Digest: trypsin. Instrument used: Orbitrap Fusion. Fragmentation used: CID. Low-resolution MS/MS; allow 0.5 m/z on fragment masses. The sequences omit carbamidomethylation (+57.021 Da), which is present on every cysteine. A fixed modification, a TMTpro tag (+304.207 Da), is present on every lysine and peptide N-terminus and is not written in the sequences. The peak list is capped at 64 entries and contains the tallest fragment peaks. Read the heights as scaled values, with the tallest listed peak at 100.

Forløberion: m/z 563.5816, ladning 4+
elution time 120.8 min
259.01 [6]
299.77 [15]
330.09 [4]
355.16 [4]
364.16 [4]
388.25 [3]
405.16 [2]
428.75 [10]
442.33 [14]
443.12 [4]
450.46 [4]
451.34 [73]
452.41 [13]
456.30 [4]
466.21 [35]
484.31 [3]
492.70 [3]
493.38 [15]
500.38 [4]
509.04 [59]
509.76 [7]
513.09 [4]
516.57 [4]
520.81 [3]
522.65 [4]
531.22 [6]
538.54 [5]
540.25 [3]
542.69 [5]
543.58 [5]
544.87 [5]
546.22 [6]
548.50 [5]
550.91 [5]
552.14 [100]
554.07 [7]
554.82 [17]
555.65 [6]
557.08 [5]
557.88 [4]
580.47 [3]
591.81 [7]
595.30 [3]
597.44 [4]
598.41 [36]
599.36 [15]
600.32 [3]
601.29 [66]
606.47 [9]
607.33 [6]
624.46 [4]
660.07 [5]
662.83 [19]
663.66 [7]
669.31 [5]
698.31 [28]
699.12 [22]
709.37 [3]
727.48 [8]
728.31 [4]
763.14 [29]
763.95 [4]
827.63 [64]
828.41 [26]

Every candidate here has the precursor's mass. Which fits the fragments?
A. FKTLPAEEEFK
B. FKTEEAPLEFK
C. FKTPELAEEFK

Choose C, FKTPELAEEFK. The counts of b and y ions that match are 13 for A, 12 for B and 15 for C.

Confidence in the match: near certain, 99%
Peak assignments: 451.34 (y(1)), 827.63 (b(9)++), 598.41 (y(2)), 763.14 (b(8)++), 698.31 (b(7)++), 662.83 (b(6)++), 493.38 (b(3)++), 299.77 (y(2)++), 599.36 (y(2) isotope), 428.75 (y(4)++), 606.47 (b(5)++), 727.48 (y(3)), 728.31 (y(3) isotope)